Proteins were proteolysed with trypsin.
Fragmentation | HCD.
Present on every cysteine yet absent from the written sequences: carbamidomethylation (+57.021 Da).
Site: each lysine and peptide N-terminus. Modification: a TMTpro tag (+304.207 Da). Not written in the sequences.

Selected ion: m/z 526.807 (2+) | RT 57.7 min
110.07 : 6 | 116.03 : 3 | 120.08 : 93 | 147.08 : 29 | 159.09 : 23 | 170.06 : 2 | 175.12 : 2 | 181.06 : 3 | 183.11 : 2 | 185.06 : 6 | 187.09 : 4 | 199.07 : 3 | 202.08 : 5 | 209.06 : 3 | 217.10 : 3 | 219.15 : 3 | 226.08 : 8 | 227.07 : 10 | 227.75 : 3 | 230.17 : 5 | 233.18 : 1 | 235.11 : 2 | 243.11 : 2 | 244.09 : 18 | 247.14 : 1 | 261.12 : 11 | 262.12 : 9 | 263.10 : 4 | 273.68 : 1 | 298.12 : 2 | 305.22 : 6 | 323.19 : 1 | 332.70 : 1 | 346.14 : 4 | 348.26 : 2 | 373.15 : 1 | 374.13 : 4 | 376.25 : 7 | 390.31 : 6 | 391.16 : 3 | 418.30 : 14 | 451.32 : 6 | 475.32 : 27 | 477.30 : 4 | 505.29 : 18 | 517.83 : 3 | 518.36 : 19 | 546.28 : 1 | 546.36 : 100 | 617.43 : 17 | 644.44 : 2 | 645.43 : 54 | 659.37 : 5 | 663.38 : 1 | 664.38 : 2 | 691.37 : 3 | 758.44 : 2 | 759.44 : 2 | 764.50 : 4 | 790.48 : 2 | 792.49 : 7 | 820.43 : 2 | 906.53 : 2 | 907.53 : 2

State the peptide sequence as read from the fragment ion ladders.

The precursor ion at m/z 526.807 carries charge 2+, so its neutral mass is 1051.599 Da.

b ladder, starting at 1.007 for a proton, read from the N-terminus:
b1 418.30: +417.29 = L/I with the terminal +304.21
b2 475.32: +57.02 = G
b3 546.36: +71.04 = A
b4 645.43: +99.07 = V
b5 792.49: +147.06 = F
b6 906.53: +114.04 = N
Mass difference, last b ion to MH+ minus H2O: 128.07 = Q

The matched sequence, LGAVFNQ, has a theoretical mass of 1051.599 Da. The ladders do not distinguish L from I.

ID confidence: 0.98
Matched peaks:
120.08  imm(F)
147.08  y1
219.15  internal VF-CO
243.11  y2-H2O
244.09  y2-NH3
247.14  internal VF
261.12  y2
262.12  internal FN
305.22  cleaved tag
390.31  a1
391.16  y3-NH3
418.30  b1
475.32  b2
518.36  a3
546.36  b3
617.43  a4
645.43  b4
764.50  a5
792.49  b5
906.53  b6